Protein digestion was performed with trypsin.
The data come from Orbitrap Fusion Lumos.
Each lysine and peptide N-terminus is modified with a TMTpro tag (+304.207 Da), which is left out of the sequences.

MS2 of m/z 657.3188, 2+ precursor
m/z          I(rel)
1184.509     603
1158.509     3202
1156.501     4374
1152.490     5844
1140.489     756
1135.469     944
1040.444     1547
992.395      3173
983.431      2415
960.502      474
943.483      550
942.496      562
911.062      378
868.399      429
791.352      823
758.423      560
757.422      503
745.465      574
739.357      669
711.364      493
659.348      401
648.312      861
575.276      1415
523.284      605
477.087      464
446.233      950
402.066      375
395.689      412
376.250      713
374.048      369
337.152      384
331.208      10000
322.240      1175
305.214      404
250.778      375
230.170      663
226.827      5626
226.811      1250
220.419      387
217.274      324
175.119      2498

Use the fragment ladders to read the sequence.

The precursor's neutral mass is 1312.623 Da, given m/z 657.3188 and charge 2+.

y ladder as read from the C-terminus, with water plus a proton (19.018) as the base:
y1 175.119: +156.101 = R
y(n) 331.208: +156.089 = possibly R, or G + V (order not shown)
y(n) 446.233: +115.025 = D
y(n) 575.276: +129.043 = E
y(n) 791.352: +216.076 = possibly C + L/I, or D + T, or E + S (order not shown)
Difference between MH+ and the last y ion: 522.28 = possibly A + M(+15.99), or M + S, after taking off the terminal +304.21 (order not shown)

b series, read from the N-terminus, beginning at a proton (1.007):
b(n) 523.284: +522.277 = possibly A + M(+15.99), or M + S, after taking off the terminal +304.21 (order not shown)
b(n) 739.357: +216.073 = possibly D + T, or E + S (order not shown)
b(n) 868.399: +129.042 = E
b(n) 983.431: +115.032 = D
b(n) 1040.444: +57.013 = G
Remainder from the last b ion to MH+ minus water: 255.18 = possibly R + V (order not shown)

From b 1040.444, y 175.119 and the neutral mass: 99.07 = V

So far the sequence reads (522.277 Da)(216.073 Da)EDGVR, with masses in place of the unread parts.

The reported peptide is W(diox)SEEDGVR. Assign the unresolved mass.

522.277 Da is (tmtpro)-W(diox), whose residues add up to 522.276.
216.073 Da is SE, whose residues add up to 216.075.
Peptide mass: 1312.622 Da (calculated).

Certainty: 90%
Fragment assignments: {"y1": 175.119, "tag ion": 305.214, "y3": 331.208, "y4": 446.233, "b1": 523.284, "y5": 575.276, "prec-H2O^2": 648.312, "a3": 711.364, "b3": 739.357, "y7": 791.352, "b4": 868.399, "b5": 983.431, "b6": 1040.444}